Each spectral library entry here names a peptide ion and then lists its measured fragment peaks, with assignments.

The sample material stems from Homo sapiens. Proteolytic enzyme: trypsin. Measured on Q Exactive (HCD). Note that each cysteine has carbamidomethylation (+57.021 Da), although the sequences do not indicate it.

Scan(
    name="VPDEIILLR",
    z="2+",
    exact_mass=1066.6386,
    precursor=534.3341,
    peaks=[(86.097, 999, "immonium L/I"), (484.798, 448, "y8^2"), (871.536, 305, "y7"), (120.082, 260), (175.121, 196, "y1"), (514.378, 179, "y4"), (211.147, 164), (110.073, 161), (129.104, 157), (756.493, 155), (213.090, 140, "internal PD"), (342.133, 135, "internal PDE"), (968.577, 135), (169.135, 126, "a2"), (183.151, 126), (963.462, 120), (627.463, 118, "y5"), (136.078, 117), (101.072, 111), (84.082, 110), (102.056, 107, "immonium E"), (84.045, 105, "immonium E-H2O"), (197.131, 102, "b2"), (401.292, 80, "y3"), (185.095, 78, "internal PD-CO"), (104.054, 73), (754.368, 71), (969.569, 66), (455.220, 64, "internal PDEI"), (565.267, 63), (283.180, 62), (74.061, 62), (171.114, 61), (147.116, 56), (288.208, 56, "y2"), (757.521, 56), (200.105, 55), (765.359, 53), (143.121, 52), (241.098, 51), (211.905, 50), (185.167, 50), (157.137, 49), (130.087, 47), (211.952, 45), (216.100, 44), (866.398, 43), (88.040, 43, "immonium D"), (201.126, 42), (199.182, 39), (86.085, 39), (625.319, 39), (87.056, 38), (441.203, 37, "b4"), (198.090, 37), (516.255, 35), (871.185, 34), (183.117, 33), (945.420, 32), (300.942, 31), (568.304, 31, "internal PDEII"), (549.319, 31), (399.224, 30), (185.130, 29), (408.211, 29), (187.112, 29), (310.222, 29), (507.263, 29), (540.254, 28), (456.242, 27), (289.088, 27), (356.153, 26), (482.227, 26), (169.101, 26), (169.065, 26), (677.341, 25), (437.208, 24), (130.068, 24), (170.094, 23), (136.097, 21), (113.807, 21), (80.432, 18)]
)
How sure: 99%

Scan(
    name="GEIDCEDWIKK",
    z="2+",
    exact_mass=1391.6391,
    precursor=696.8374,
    peaks=[(129.104, 999, "y1-H2O"), (1093.512, 837, "y8"), (409.214, 726), (187.073, 691, "b2"), (466.190, 679), (147.115, 656, "y1"), (185.094, 649), (694.324, 594), (235.122, 591), (270.148, 545), (536.216, 451), (978.481, 425, "y7"), (175.122, 414), (262.142, 410), (882.403, 401), (438.195, 400), (490.237, 394), (159.077, 380, "a2"), (110.073, 378), (640.833, 350), (603.805, 349, "y9^2"), (275.213, 343, "y2"), (1094.502, 333), (288.159, 320), (130.087, 308, "y1-NH3"), (639.801, 303), (120.082, 302), (678.365, 300), (397.135, 299), (465.175, 296), (136.077, 295), (1206.591, 291, "y9"), (213.090, 290), (102.056, 288, "immonium E"), (547.259, 279, "y8^2"), (306.163, 272), (614.817, 268), (508.276, 250), (637.300, 248), (342.132, 244), (682.352, 237), (795.384, 235), (818.424, 235), (574.390, 209), (261.160, 208), (689.390, 204), (819.320, 203), (687.848, 201), (209.103, 198), (489.743, 196, "y7^2"), (668.243, 195), (141.068, 192), (550.274, 190), (640.316, 188), (688.363, 184), (183.153, 183), (1183.576, 181), (189.091, 180), (101.073, 176), (467.206, 171), (632.309, 166), (687.351, 165), (201.127, 162), (375.186, 161), (230.118, 160), (229.122, 157), (1181.546, 154), (962.495, 150), (615.311, 147), (323.188, 146), (362.179, 145), (638.325, 139), (211.148, 136), (217.087, 135), (846.406, 135), (548.281, 134), (1080.509, 132), (437.193, 131), (660.330, 129), (226.124, 127), (304.169, 127), (300.165, 127), (227.109, 126), (902.441, 126), (240.139, 125), (415.201, 125), (933.420, 124), (961.510, 124), (706.227, 123), (312.186, 120), (171.080, 120), (638.845, 120), (893.418, 119), (1207.611, 116), (369.145, 116), (215.144, 115), (537.235, 114), (703.354, 112), (1011.464, 111), (619.331, 110)]
)
How sure: 99%